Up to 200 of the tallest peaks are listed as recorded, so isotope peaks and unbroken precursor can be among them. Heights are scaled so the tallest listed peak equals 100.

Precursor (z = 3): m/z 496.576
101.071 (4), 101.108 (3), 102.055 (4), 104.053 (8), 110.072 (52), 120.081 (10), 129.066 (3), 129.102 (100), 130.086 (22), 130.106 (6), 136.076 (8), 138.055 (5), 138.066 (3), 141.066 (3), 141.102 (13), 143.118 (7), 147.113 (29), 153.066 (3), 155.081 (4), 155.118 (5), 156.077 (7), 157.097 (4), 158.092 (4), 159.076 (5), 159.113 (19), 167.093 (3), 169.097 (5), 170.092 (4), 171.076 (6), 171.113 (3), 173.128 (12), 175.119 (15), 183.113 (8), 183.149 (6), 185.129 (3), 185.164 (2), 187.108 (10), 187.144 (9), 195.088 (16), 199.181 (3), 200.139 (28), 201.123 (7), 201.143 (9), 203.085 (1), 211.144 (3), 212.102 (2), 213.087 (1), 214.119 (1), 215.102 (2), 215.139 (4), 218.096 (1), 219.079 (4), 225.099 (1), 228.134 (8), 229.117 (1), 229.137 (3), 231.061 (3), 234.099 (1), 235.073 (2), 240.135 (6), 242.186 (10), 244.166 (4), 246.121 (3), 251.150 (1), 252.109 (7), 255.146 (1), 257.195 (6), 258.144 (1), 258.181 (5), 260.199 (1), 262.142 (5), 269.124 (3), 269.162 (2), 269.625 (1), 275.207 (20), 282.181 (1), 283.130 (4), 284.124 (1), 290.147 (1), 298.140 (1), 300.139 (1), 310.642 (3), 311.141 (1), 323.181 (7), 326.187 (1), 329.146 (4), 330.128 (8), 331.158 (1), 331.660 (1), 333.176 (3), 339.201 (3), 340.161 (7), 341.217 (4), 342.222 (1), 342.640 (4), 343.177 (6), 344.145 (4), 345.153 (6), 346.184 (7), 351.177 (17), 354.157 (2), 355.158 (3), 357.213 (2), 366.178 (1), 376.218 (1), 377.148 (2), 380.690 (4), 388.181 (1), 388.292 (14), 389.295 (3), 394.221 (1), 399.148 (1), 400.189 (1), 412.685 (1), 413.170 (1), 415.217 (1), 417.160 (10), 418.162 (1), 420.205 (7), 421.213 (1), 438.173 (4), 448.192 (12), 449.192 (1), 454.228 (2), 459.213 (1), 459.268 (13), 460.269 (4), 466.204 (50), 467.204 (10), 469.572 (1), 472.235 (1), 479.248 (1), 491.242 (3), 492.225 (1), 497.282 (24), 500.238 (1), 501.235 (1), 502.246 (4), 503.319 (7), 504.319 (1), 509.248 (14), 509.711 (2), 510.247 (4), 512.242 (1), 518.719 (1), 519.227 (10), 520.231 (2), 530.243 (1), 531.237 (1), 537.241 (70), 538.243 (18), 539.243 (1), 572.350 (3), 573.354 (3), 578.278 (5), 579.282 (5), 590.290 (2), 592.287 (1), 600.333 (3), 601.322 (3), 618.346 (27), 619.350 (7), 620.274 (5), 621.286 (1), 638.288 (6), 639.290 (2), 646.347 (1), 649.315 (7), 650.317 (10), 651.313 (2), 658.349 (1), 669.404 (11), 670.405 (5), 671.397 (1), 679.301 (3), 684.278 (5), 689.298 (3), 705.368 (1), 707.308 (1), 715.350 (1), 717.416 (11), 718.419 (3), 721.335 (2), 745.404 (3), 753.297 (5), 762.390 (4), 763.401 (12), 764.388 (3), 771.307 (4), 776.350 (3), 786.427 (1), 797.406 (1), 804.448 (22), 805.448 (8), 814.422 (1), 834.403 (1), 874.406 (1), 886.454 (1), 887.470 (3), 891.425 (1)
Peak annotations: 147.113 y1, 275.207 y2, 388.292 y3, 503.319 y4, 618.346 y5, 717.416 y6, 804.448 y7, 195.088 b2, 252.109 b3, 351.177 b4, 466.204 b5, 537.241 b6, 269.124 b6 2+, 684.278 b7, 342.640 b7 2+, 771.307 b8, 129.102 y1-H2O, 130.086 y1-NH3, 257.195 y2-H2O, 258.181 y2-NH3, 600.333 y5-H2O, 601.322 y5-NH3, 234.099 b3-H2O, 448.192 b5-H2O, 519.227 b6-H2O, 707.308 b8-CH4SO, 753.297 b8-H2O, 167.093 a2, 323.181 a4, 509.248 a6, 157.097 internal GV, 159.113 internal SV-CO, 169.097 internal SV-H2O, 187.108 internal SV, 201.123 internal DL-CO, 214.119 internal GGV, 215.102 internal VD, 219.079 internal AM[Oxidation], 229.117 internal DL, 231.061 internal DD, 235.073 internal M[Oxidation]S, 242.186 internal LK, 329.146 internal GGVD, 330.128 internal VDD, 344.145 internal DDL, 357.213 internal DLK, 417.160 internal SVDD, 101.108 imm. K, 104.053 imm. M, 110.072 imm. H, 130.106 y1-H2O M+1, 269.625 b6 2+ M+1, 389.295 y3 M+1, 418.162 internal SVDD M+1, 449.192 b5-H2O M+1, 467.204 b5 M+1, 504.319 y4 M+1, 510.247 a6 M+1, 520.231 b6-H2O M+1, 538.243 b6 M+1, 539.243 b6 M+2, 619.350 y5 M+1, 718.419 y6 M+1, 805.448 y7 M+1
Sequences that fit:
* HGGVDAM[Oxidation]SVDDLKK 99%
Share of listed intensity explained: 58% | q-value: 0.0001

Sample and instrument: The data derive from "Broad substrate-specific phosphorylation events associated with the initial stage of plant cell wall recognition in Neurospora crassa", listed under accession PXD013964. This sample is of Neurospora crassa origin. Sample conditions: strain: FGSC 2489; genotype: wild type; medium: Vogel's salts, pre-grown on 2% sucrose; treatment: glucomannodextrins; dose: 2 mM; time: 2 minute. Cleavage enzyme: trypsin. MS instrument: Q Exactive.